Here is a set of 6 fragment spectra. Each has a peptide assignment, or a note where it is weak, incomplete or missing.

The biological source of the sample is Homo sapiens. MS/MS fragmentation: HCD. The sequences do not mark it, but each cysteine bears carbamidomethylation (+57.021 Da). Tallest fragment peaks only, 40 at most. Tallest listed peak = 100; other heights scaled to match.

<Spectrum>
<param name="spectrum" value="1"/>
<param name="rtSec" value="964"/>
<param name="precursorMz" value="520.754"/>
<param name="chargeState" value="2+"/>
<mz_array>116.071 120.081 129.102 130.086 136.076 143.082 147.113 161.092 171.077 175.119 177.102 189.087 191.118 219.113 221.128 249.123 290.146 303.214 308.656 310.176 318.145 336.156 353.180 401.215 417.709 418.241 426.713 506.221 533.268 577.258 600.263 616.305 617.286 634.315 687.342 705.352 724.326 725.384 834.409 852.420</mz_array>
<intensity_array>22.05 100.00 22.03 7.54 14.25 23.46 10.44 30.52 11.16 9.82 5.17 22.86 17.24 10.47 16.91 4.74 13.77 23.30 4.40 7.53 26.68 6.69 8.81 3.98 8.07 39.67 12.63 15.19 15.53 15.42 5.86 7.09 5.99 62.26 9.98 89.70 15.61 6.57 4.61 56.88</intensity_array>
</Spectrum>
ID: STFATDDRK
Probability correct: 99%
PTMs: none
Formula: C43H69N13O17
Protein match: Enoyl-CoA hydratase, mitochondrial (ECHS1, P30084)
Protein's organism: Homo sapiens
Precursor neutral mass: 1039.493 Da
Assigned peaks: 120.081 (imm F); 705.352 (y6); 634.315 (y5); 852.420 (y7); 418.241 (y3); 161.092 (a2); 318.145 (b3-18); 303.214 (y2); 189.087 (b2); 129.102 (y1-18); 191.118 (internal FA-28); 221.128 (internal TF-28); 533.268 (y4); 426.713 (y7^2+); 171.077 (b2-18); 219.113 (internal FA); 147.113 (y1); 687.342 (y6-18); 353.180 (y6^2+); 417.709 (y7-18^2+); 130.086 (y1-17); 616.305 (y5-18); 336.156 (b3); 617.286 (y5-17); 249.123 (internal TF); 834.409 (y7-18); 308.656 (y5-18^2+); 401.215 (y3-17)

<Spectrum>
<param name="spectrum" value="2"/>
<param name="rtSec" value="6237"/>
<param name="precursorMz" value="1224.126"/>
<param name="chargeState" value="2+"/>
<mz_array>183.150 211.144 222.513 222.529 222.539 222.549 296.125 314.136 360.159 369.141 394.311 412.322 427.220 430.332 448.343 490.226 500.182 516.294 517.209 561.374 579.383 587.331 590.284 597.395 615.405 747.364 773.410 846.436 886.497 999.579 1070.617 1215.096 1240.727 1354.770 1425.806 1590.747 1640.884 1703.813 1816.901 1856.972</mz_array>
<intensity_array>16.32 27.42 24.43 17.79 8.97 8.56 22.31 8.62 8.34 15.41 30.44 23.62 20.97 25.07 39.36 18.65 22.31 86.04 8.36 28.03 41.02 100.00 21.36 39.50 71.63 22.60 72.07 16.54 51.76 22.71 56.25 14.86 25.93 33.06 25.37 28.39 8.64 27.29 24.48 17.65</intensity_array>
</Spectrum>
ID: DTPLYTDNTANGIALLWAPRPF with an M+1 precursor
Probability correct: 90%
PTMs: none
Formula: C113H168N28O33
Protein match: Pre-mRNA-processing-splicing factor 8 (PRPF8, Q6P2Q9)
Protein's organism: Homo sapiens
Precursor neutral mass: 2446.237 Da (M+1 peak)
Assigned peaks: 587.331 (y5); 516.294 (y4); 773.410 (y6); 1070.617 (y9); 886.497 (y7); 1354.770 (y12); 211.144 (internal PL); 1240.727 (y11); 1425.806 (y13); 999.579 (y8); 296.125 (b3-18); 590.284 (b5); 427.220 (b4); 1856.972 (y17); 183.150 (internal PL-28); 1640.884 (y15); 314.136 (b3)

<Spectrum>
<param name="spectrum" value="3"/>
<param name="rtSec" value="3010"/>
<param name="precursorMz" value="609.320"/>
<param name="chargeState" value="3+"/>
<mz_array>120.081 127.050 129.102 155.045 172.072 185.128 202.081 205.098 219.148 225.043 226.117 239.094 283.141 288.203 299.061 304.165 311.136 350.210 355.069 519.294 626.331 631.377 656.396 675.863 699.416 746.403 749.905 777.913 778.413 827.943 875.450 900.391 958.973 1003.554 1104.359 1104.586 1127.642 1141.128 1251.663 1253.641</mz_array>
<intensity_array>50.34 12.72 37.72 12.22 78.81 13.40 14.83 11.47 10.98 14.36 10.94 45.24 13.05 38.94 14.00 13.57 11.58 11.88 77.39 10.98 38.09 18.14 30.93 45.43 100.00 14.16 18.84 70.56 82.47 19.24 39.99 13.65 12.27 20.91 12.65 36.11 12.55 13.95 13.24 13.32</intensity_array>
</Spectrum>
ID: GNVGFVFTKEDLTEIR with an M+1 precursor
Probability correct: 90%
PTMs: none
Formula: C82H129N21O26
Precursor neutral mass: 1824.938 Da (M+1 peak)
Assigned peaks: 778.413 (y13^2+ M+1); 172.072 (b2); 777.913 (y13^2+); 120.081 (imm F); 675.863 (y11^2+); 875.450 (y7); 288.203 (y2); 626.331 (y10^2+); 1104.586 (y9); 1003.554 (y8); 631.377 (y5); 746.403 (y6); 304.165 (internal VGF); 1251.663 (y10); 155.045 (b2-17); 311.136 (b4-17); 205.098 (internal GF)

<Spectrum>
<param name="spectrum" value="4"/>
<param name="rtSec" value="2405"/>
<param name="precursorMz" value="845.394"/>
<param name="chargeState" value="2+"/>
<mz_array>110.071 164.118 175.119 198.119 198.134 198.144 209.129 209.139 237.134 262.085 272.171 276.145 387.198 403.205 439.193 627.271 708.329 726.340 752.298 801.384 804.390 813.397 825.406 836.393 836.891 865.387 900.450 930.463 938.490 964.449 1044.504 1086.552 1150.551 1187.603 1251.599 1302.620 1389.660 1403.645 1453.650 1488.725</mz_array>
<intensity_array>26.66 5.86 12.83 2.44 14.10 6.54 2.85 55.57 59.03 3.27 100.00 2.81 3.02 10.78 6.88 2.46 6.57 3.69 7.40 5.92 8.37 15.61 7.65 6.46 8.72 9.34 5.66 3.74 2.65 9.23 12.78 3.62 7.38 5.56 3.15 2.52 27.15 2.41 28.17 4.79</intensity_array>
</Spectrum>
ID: HVSDTSVVLSM[+15.9949]DNNR
Probability correct: 99%
PTMs: oxidation on M11
Formula: C67H112N22O27S
Precursor neutral mass: 1688.773 Da
Assigned peaks: 237.134 (b2); 209.139 (a2); 1453.650 (y13); 1389.660 (y13-64); 110.071 (imm H); 813.397 (prec-64^2+); 175.119 (y1); 403.205 (y3); 865.387 (y7); 964.449 (y8); 836.891 (prec-18^2+ M+1); 825.406 (b8); 752.298 (y6); 1150.551 (y10); 439.193 (b4); 708.329 (b7-18); 836.393 (prec-18^2+); 801.384 (y7-64); 900.450 (y8-64); 1187.603 (y11-64); 1488.725 (y14-64); 726.340 (b7); 1086.552 (y10-64); 1251.599 (y11); 938.490 (b9); 1302.620 (y12-64); 627.271 (b6)

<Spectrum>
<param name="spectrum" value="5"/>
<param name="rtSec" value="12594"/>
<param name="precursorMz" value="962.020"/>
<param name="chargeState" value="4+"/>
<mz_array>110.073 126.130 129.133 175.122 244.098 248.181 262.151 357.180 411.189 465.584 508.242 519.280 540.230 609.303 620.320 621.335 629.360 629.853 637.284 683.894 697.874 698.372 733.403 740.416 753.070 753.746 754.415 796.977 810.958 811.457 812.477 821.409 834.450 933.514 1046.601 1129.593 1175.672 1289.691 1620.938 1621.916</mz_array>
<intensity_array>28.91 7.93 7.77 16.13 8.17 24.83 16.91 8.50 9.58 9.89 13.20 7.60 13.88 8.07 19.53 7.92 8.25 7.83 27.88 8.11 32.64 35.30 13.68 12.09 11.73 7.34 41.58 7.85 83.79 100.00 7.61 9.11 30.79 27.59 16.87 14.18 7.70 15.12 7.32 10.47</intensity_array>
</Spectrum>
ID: [+42.0106]-TKSGNTFRPEVHLLPPPSEELALNELVTLTCLAR
Probability correct: 60%
Alternatives: another sequence or form (confidence 40%)
Precursor neutral mass: 3844.051 Da
Assigned peaks: 834.450 (y7); 110.073 (imm H); 637.284 (internal PPPSEE); 933.514 (y8); 620.320 (y5); 1046.601 (y9); 175.122 (y1); 1289.691 (y11); 540.230 (internal PPSEE); 733.403 (y6); 508.242 (internal PPPSE); 411.189 (internal PPSE); 357.180 (internal LNE)

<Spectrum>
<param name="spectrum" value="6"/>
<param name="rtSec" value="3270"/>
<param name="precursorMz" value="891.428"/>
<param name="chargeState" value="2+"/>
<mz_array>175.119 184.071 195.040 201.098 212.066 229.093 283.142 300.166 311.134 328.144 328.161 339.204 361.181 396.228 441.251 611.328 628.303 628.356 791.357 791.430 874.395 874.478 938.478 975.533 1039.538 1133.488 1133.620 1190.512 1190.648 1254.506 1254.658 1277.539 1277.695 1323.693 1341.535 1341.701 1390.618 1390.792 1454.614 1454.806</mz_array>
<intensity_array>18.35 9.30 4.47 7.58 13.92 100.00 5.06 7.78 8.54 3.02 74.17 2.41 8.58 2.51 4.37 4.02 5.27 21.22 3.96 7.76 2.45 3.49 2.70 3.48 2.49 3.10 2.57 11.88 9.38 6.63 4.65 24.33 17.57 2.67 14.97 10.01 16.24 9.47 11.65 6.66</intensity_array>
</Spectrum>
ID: NNVLSGGTTM[+15.9949]YPGIADR
Probability correct: 90%
PTMs: oxidation on M10
Formula: C74H120N22O27S
Precursor neutral mass: 1780.841 Da
Assigned peaks: 229.093 (b2); 328.161 (b3); 175.119 (y1); 212.066 (b2-17); 361.181 (y3); 311.134 (b3-17); 300.166 (a3); 201.098 (a2); 339.204 (internal PGIA)